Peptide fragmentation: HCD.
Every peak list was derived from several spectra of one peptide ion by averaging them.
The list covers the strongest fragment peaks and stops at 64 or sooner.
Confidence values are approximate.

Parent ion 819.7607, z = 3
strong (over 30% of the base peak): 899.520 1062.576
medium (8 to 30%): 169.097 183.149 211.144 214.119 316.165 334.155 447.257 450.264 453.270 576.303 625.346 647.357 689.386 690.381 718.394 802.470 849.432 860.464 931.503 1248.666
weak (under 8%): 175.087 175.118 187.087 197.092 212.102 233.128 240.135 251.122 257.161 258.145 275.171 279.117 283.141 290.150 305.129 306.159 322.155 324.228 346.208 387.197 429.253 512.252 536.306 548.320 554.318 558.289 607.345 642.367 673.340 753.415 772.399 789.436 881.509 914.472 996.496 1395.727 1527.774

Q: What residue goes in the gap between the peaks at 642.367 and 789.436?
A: Difference 147.069, in line with phenylalanine (F) (residue mass 147.068).

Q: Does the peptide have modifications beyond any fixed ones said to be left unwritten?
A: No modifications to list.

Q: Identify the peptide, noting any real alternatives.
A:
* VNPAFLFAAMFWYPLLETAQK (confidence 0.99)

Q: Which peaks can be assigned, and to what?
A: int PA = 169.097; int PL-CO = 183.149; b(2)-NH3 = 197.092; int PL = 211.144; int NP = 212.102; b(2) = 214.119; int MF-CO = 251.122; y(2)-H2O = 257.161; y(2)-NH3 = 258.145; y(2) = 275.171; int MF = 279.117; int NPA = 283.141; int FAA = 290.150; int FW-CO = 306.159; int PAF = 316.165; int PLL = 324.228; int FW = 334.155; y(3) = 346.208; y(4)-H2O = 429.253; y(4) = 447.257; y(8)²⁺ = 450.264; int PLLE = 453.270; b(5)-NH3 = 512.252; int PLLET = 554.318; y(5)-H2O = 558.289; y(5) = 576.303; b(6)-NH3 = 625.346; b(6) = 642.367; int PAFLFA = 647.357; y(6) = 689.386; y(6) M+1 = 690.381; b(7)-NH3 = 772.399; b(7) = 789.436; y(7) = 802.470; b(8) = 860.464; y(8)-H2O = 881.509; y(8) = 899.520; b(9)-NH3 = 914.472; b(9) = 931.503; y(10) = 1248.666